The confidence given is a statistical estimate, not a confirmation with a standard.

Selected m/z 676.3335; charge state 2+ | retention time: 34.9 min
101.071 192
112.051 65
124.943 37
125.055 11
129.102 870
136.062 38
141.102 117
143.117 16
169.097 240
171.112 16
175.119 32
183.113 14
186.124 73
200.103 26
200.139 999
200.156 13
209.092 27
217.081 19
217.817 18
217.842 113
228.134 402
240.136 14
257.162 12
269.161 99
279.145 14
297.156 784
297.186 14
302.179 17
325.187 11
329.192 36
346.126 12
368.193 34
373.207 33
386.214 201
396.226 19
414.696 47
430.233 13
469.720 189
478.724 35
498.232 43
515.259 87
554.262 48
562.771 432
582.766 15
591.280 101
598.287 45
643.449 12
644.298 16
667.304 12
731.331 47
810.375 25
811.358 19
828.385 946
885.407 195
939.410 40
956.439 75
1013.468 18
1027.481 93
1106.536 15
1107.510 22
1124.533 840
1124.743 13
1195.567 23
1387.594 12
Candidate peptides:
1) (+57.02)-VAPAQPSEEGPGR: 80%
Neutral mass: 1350.652 Da
Fragment assignments: Imm-Q = 101.071, a1 = 129.102, int AP-CO = 141.102, int AP = 169.097, y1 = 175.119, int AQ = 200.103, a2 = 200.139, int SE = 217.081, b2 = 228.134, int APA = 240.136, int PAQ = 297.156, b3 = 325.187, y3 = 329.192, int SEE = 346.126, int APAQ = 368.193, y4 = 386.214, b4 = 396.226, y8++ = 414.696, y9-H2O++ = 469.720, y9++ = 478.724, y5-NH3 = 498.232, y5 = 515.259, y11-NH3++ = 554.262, y11++ = 562.771, y12++ = 598.287, y6 = 644.298, y7 = 731.331, y8-H2O = 810.375, y8-NH3 = 811.358, y8 = 828.385, y9-NH3 = 939.410, y9 = 956.439, y10 = 1027.481, y11-NH3 = 1107.510, y11 = 1124.533, y12 = 1195.567

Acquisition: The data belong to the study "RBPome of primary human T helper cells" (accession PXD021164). Sampled organism(s): Homo sapiens. Sample details: material: CD4+ T helper cells (TH0 culture); treatment: UV crosslinking; extract: oligo-dT RNA interactome capture eluate, RNase treated. enzyme=trypsin. Note that the data were acquired on Q Exactive HF with HCD fragmentation.